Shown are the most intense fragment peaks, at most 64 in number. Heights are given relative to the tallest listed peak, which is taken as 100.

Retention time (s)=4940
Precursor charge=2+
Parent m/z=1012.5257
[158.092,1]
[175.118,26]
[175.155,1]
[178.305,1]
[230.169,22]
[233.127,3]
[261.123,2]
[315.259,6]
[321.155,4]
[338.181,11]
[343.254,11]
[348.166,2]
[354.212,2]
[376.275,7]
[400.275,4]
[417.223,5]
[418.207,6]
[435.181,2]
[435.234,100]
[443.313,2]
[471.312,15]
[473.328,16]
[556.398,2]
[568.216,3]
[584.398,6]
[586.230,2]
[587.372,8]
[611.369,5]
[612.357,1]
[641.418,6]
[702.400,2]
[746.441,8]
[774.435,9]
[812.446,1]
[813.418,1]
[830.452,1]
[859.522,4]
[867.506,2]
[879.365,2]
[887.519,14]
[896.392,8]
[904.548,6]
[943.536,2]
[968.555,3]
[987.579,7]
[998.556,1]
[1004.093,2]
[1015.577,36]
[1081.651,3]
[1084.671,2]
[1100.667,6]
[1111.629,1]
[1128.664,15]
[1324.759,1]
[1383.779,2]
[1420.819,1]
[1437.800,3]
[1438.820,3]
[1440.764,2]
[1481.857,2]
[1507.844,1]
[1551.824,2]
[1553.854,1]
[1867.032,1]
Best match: [TMT6plex]-LGPNYLQIPVNC[Trioxidation]PYR
Conf.: very likely, 90%
Competing matches: none in contention
Formula: C88[13C]4H143N22[15N]O26S
Measured neutral mass: 2023.037 Da
Residues the ladder does not order: P3-N4, P9-N11
Peak assignments: 158.092 [y1-NH3], 175.118 [y1], 230.169 [cleaved tag], 233.127 [int. PY-CO], 261.123 [int. PY], 315.259 [a1], 321.155 [y2-NH3], 338.181 [y2], 343.254 [b1], 400.275 [b2], 417.223 [y3-H2O], 418.207 [y3-NH3], 435.234 [y3], 568.216 [y4-H2O], 586.230 [y4], 611.369 [b4], 746.441 [a5], 774.435 [b5], 859.522 [a6], 879.365 [y7-NH3], 887.519 [b6], 896.392 [y7], 987.579 [a7], 998.556 [b7-NH3], 1015.577 [b7], 1100.667 [a8], 1111.629 [b8-NH3], 1128.664 [b8], 1420.819 [b11-H2O], 1438.820 [b11]

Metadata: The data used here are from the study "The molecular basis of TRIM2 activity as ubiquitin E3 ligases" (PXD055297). Species listed for the study: Homo sapiens and Mus musculus. Proteolytic enzyme: trypsin. The spectra were recorded with HCD fragmentation.